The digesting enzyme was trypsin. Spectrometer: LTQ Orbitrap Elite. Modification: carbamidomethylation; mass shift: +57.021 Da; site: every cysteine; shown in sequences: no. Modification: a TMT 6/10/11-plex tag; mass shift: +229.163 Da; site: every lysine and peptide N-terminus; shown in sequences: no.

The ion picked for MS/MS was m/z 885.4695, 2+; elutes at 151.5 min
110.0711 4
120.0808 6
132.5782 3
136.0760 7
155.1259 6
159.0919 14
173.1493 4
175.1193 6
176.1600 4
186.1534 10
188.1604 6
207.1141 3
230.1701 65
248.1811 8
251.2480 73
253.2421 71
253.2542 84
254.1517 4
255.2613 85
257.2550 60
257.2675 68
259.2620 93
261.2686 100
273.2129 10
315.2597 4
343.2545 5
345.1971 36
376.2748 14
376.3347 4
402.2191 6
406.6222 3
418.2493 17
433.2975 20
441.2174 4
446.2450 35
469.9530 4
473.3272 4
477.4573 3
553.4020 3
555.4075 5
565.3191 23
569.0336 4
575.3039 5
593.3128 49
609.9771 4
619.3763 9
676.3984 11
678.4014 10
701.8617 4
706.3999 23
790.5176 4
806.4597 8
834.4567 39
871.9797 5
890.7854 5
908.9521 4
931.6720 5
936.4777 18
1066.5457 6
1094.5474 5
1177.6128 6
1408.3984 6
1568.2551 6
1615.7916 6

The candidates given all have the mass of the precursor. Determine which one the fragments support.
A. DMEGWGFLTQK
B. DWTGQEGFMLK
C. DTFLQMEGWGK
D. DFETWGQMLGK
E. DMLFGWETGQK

(C)
Matched b and y fragment ions: 2 for A, 2 for B, 11 for C, 3 for D and 2 for E.

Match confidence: firm
Peaks accounted for: 120.0808 = immonium F; 159.0919 = immonium W; 230.1701 = intact tag; 345.1971 = b1; 376.2748 = y1; 418.2493 = a2; 433.2975 = y2; 446.2450 = b2; 565.3191 = a3; 575.3039 = b3-H2O; 593.3128 = b3; 619.3763 = y3; 676.3984 = y4; 678.4014 = a4; 706.3999 = b4; 806.4597 = a5; 834.4567 = b5; 936.4777 = y6; 1066.5457 = a7; 1094.5474 = b7